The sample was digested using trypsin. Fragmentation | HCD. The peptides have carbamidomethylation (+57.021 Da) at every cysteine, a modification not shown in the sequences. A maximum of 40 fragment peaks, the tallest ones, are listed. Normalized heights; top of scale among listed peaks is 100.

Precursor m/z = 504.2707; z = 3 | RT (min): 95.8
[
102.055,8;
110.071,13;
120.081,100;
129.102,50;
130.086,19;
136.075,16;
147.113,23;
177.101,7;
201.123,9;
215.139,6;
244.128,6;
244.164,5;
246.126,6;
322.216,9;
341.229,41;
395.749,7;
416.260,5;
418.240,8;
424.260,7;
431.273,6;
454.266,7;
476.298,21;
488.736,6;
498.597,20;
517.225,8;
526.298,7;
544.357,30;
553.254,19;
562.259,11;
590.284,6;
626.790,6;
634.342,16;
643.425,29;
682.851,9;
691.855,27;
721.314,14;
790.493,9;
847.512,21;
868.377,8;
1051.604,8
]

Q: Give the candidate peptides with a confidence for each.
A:
* KDSEGFGFVLRGAK	99%

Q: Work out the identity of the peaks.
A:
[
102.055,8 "imm(E)";
110.071,13 "n/a";
120.081,100 "imm(F)";
129.102,50 "y1-H2O";
130.086,19 "y1-NH3";
136.075,16 "n/a";
147.113,23 "y1";
177.101,7 "n/a";
201.123,9 "y2-NH3";
215.139,6 "n/a";
244.128,6 "b2";
244.164,5 "n/a";
246.126,6 "n/a";
322.216,9 "y6++";
341.229,41 "n/a";
395.749,7 "y7++";
416.260,5 "n/a";
418.240,8 "n/a";
424.260,7 "y8++";
431.273,6 "y4";
454.266,7 "n/a";
476.298,21 "n/a";
488.736,6 "n/a";
498.597,20 "precursor-NH3+++";
517.225,8 "b5";
526.298,7 "n/a";
544.357,30 "y5";
553.254,19 "n/a";
562.259,11 "n/a";
590.284,6 "n/a";
626.790,6 "n/a";
634.342,16 "y12++";
643.425,29 "y6";
682.851,9 "b13++";
691.855,27 "y13++";
721.314,14 "b7";
790.493,9 "y7";
847.512,21 "y8";
868.377,8 "b8";
1051.604,8 "y10"
]

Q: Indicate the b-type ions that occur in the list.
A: b2, b5, b7, b8 and b13.